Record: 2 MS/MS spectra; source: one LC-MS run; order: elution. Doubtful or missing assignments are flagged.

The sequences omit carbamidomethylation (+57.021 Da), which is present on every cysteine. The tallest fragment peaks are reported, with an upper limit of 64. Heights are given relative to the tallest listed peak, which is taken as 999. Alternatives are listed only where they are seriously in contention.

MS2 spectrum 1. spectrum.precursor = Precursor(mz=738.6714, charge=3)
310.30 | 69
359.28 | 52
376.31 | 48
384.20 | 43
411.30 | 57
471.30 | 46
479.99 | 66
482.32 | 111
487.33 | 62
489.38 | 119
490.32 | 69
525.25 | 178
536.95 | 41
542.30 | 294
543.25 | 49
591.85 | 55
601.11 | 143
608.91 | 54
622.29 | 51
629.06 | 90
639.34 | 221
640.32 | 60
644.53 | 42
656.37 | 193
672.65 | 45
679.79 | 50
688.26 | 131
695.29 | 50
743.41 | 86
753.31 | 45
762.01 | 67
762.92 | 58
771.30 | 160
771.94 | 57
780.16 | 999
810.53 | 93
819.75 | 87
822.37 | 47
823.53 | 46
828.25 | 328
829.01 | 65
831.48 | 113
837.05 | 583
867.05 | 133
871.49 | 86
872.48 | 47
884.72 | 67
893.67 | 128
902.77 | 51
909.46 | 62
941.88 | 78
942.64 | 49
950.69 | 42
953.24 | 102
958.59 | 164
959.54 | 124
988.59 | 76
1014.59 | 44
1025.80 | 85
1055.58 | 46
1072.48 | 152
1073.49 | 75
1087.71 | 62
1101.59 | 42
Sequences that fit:
#1 N[Deamidated]AQNINPSSSQNSQNFATYK - weak
#2 NAQN[Deamidated]INPSSSQNSQNFATYK - very weak
#3 NAQ[Deamidated]NINPSSSQNSQNFATYK - very weak
The peaks do not settle the modification site.
Ion assignments (first sequence):
310.30	y2
411.30	y3
482.32	y4
525.25	b5-NH3
542.30	b5
543.25	b5 isotope
601.11	y10++
629.06	b12++
639.34	b6-NH3
640.32	b6-NH3 isotope
644.53	y11++
656.37	b6
688.26	y12++
743.41	y6
753.31	b7
780.16	y14++
822.37	b8-H2O
837.05	y15++
867.05	b16++
871.49	y7
872.48	y7 isotope
893.67	y16++ or b17-H2O++
909.46	b9-H2O
950.69	y17++
953.24	b18++
958.59	y8
959.54	y8 isotope
1072.48	y9
1073.49	y9 isotope

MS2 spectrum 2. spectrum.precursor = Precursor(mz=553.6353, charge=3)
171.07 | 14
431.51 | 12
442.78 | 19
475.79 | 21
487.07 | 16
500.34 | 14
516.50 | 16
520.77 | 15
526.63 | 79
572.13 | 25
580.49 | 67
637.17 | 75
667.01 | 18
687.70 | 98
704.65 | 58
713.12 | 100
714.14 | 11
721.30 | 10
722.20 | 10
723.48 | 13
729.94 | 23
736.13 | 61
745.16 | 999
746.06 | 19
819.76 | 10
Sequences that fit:
#1 GLS[Formyl]TLQAVLDSAAEKK - very weak
#2 GLST[Formyl]LQAVLDSAAEKK - very weak
The peaks do not settle the modification site.
Ion assignments (first sequence):
580.49	y11++
637.17	y12++
687.70	y13++
736.13	y14-H2O++
745.16	y14++

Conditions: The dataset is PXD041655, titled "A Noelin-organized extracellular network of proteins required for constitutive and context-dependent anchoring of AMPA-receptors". Species in the dataset: Mus musculus and Rattus norvegicus. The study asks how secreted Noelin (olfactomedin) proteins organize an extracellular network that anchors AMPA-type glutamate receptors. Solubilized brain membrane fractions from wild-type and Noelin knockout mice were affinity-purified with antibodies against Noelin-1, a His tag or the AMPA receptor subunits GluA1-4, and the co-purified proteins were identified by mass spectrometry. The sample: method: Orbitrap Elite, nanoLC-MS/MS, CID top-10, positive; genotype: wild type; treatment: affinity purification with anti-GluA1-4 antibody mix. Proteins were subjected to digestion with trypsin. Method used for fragmentation: CID. Fragment m/z values are accurate only to about 0.5.